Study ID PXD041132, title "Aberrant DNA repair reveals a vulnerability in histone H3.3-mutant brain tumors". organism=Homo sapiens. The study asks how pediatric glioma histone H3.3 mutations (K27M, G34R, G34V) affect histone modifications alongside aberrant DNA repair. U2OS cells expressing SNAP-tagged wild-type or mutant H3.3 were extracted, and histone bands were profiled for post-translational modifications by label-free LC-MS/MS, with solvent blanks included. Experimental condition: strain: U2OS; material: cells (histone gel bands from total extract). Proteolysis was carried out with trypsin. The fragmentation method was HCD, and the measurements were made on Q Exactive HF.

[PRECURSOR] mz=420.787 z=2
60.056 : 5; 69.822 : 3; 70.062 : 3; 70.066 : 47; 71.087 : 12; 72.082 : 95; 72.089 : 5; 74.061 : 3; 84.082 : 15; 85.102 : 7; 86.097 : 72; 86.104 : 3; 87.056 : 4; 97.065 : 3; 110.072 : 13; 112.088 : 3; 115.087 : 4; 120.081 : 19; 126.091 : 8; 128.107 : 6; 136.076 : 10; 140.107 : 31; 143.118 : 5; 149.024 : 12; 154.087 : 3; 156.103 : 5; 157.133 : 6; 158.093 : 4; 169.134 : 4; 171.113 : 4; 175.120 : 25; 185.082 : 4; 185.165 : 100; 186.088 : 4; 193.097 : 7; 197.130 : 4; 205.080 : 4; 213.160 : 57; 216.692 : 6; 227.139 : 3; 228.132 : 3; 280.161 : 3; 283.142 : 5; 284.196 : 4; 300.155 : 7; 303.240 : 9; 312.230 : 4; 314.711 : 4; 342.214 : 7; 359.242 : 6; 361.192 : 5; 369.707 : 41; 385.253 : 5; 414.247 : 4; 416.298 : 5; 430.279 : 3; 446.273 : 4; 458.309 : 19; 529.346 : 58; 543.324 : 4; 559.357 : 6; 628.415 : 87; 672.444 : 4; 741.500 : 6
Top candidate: VLVAVK(+56.03)R (probable)
Monoisotopic mass: 839.5593 Da | Share of listed intensity explained: 60% | Observed mass: 839.559 Da
Fragment matches: a2 at 185.165; imm. V at 72.082; y5 at 628.415; imm. L/I at 86.097; y4 at 529.346; b2 at 213.160; y1 at 175.120; y3 at 458.309; y2-NH3 at 342.214; y6 at 741.500; y2 at 359.242; internal-VA-CO at 143.118; b3 at 312.230; internal-VA at 171.113; y5²⁺ at 314.711; internal-VK(+56.03) at 284.196; y1-NH3 at 158.093; imm. R-NH3 at 112.088